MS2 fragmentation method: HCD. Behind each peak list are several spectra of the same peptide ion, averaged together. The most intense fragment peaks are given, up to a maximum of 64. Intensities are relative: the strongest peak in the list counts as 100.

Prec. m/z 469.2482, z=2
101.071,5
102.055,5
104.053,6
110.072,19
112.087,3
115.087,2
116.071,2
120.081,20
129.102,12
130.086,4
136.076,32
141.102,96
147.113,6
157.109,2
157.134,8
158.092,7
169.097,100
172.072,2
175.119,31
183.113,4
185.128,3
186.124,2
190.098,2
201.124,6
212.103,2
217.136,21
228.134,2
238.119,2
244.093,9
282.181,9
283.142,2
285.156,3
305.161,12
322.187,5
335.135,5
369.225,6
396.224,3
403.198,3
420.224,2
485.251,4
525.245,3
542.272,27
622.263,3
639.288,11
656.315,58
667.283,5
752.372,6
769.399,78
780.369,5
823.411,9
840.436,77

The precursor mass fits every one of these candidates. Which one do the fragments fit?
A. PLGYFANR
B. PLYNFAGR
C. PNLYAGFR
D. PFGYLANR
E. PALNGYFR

Candidate E. Matching b and y ions: 2 for A, 2 for B, 4 for C, 2 for D and 10 for E.

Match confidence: near certain
Fragment ions: 112.087 [R-NH3 immonium], 120.081 [F immonium], 136.076 [Y immonium], 141.102 [a2+], 157.109 [y1-H2O+], 157.134 [AL-CO internal], 158.092 [y1-NH3+], 169.097 [b2+], 172.072 [NG internal], 175.119 [y1+], 185.128 [AL internal], 228.134 [LN internal], 282.181 [b3+], 285.156 [LNG internal], 305.161 [y2-NH3+], 322.187 [y2+], 335.135 [NGY internal], 396.224 [b4+], 485.251 [y3+], 525.245 [y4-NH3+], 542.272 [y4+], 639.288 [y5-NH3+], 656.315 [y5+], 752.372 [y6-NH3+], 769.399 [y6+], 823.411 [y7-NH3+], 840.436 [y7+]